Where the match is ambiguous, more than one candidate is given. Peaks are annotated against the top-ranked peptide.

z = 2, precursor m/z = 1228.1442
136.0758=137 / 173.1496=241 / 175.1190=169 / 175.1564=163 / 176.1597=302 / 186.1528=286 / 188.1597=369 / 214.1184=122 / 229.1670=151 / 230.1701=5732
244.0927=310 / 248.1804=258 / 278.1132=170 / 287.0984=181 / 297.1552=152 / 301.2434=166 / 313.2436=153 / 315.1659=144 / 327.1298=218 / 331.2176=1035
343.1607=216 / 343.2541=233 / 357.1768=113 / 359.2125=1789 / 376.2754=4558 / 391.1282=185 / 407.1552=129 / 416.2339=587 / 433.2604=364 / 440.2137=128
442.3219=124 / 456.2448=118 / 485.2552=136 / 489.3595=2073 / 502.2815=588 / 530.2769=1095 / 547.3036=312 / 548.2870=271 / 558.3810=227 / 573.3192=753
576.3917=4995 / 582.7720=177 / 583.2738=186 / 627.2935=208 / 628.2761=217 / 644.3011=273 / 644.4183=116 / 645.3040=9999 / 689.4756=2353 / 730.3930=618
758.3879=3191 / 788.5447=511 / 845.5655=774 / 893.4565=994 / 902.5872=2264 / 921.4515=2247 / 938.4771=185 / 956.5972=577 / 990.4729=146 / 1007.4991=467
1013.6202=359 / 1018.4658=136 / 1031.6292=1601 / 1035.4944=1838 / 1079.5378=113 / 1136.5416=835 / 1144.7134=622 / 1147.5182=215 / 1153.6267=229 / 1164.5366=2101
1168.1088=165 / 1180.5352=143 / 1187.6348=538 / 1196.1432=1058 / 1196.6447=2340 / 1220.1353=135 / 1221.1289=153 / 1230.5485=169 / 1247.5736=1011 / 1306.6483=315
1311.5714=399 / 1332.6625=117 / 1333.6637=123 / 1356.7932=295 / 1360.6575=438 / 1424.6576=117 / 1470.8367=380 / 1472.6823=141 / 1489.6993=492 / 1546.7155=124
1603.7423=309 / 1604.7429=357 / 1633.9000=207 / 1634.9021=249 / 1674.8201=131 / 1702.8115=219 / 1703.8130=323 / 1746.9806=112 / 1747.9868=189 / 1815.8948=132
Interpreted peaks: 376.2754 (y1), 489.3595 (y2), 576.3917 (y3), 689.4756 (y4), 788.5447 (y5), 845.5655 (y6), 902.5872 (y7), 1031.6292 (y8), 1144.7134 (y9), 359.2125 (b1), 416.2339 (b2), 530.2769 (b3), 645.3040 (b4), 758.3879 (b5), 921.4515 (b6), 1035.4944 (b7), 1164.5366 (b8), 1311.5714 (b9), 1424.6576 (b10), 558.3810 (y3-H2O), 1013.6202 (y8-H2O), 1356.7932 (y11-CH4SO), 1470.8367 (y12-CH4SO), 1633.9000 (y13-CH4SO), 1746.9806 (y14-CH4SO), 627.2935 (b4-H2O), 628.2761 (b4-NH3), 1018.4658 (b7-NH3), 1147.5182 (b8-NH3), 1247.5736 (b9-CH4SO), 1360.6575 (b10-CH4SO), 1489.6993 (b11-CH4SO), 1546.7155 (b12-CH4SO), 1603.7423 (b13-CH4SO), 1702.8115 (b14-CH4SO), 1815.8948 (b15-CH4SO), 331.2176 (a1), 502.2815 (a3), 730.3930 (a5), 893.4565 (a6), 1007.4991 (a7), 1136.5416 (a8), 1196.1432 (precursor-CH4SO++), 214.1184 (internal GGV), 244.0927 (internal NE), 278.1132 (internal YN), 287.0984 (internal GND), 343.1607 (internal NDL), 357.1768 (internal IEGG), 391.1282 (internal NEM[Oxidation]), 407.1552 (internal YNE), 136.0758 (imm. Y), 230.1701 (whole tag), 1196.6447 (precursor-CH4SO++ M+1), 1604.7429 (b13-CH4SO M+1), 1634.9021 (y13-CH4SO M+1), 1703.8130 (b14-CH4SO M+1), 1747.9868 (y14-CH4SO M+1)
Leading candidate: [TMT6plex]-EGNDLYNEM[Oxidation]IEGGVISLK[TMT6plex], probability 0.99
PTMs: a TMT 6/10/11-plex tag on the N-terminus, oxidation on M9 and a TMT 6/10/11-plex tag on K18
Chemical formula: C101[13C]8H177N23[15N]2O36S
Calculated monoisotopic mass: 2454.2718 Da
Explained intensity: 87%
Backbone bonds with an ion: 17 of 17
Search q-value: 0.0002
Observed mass: 2454.274 Da

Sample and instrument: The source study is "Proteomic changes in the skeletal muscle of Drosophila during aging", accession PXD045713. Sample organism: Drosophila melanogaster. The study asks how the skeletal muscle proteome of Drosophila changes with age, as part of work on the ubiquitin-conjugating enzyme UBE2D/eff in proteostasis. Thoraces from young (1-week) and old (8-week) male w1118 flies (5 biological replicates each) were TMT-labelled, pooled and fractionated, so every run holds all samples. Conditions of this sample: run type: fraction series; strain: w1118; material: thorax (skeletal muscle), male; mixed conditions: age 1 week and 8 weeks; fraction: 15. Proteolysis was carried out with trypsin. Spectra were acquired by HCD fragmentation; the instrument was Orbitrap Fusion.